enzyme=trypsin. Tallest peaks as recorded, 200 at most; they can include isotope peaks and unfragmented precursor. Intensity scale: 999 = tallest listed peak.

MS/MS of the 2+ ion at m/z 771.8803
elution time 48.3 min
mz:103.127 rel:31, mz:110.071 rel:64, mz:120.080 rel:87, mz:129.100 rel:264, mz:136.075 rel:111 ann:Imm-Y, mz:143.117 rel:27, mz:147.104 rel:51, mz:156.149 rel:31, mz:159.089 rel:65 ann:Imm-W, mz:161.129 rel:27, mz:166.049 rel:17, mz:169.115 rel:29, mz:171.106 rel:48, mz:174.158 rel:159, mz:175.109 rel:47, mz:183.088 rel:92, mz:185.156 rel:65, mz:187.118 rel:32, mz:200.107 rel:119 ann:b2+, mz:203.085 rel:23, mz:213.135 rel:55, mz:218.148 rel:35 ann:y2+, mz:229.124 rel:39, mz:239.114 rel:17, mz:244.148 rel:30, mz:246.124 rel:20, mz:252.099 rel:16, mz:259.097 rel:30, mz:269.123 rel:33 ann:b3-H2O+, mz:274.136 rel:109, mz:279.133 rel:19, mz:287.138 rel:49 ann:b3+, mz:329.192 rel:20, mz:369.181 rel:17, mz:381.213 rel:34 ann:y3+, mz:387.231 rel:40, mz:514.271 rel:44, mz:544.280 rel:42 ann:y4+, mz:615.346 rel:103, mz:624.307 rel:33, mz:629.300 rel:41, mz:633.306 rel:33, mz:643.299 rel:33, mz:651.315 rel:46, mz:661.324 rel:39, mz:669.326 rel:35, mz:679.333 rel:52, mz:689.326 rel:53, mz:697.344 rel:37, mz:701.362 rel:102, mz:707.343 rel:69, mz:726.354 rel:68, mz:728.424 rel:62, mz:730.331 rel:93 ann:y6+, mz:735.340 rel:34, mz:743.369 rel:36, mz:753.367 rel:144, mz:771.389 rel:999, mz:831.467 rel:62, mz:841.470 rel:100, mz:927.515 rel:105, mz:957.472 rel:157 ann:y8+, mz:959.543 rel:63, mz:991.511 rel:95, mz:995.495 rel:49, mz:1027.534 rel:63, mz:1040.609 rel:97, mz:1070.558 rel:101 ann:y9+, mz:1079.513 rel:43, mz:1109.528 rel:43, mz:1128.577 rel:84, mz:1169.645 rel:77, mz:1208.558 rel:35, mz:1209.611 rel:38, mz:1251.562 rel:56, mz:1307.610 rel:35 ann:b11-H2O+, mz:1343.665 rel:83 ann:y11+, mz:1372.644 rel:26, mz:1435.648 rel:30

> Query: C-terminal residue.
Lysine [K].

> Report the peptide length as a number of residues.
Residues: 13.

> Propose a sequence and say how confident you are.
AQSWINLGEYYAK (0.99)
Looks chimeric with: EDAVTWLVDGQPGR (2+), giving y3+ 329.192, y5+ 514.271, y6+ 629.300, y9+ 1027.534, y10+ 1128.577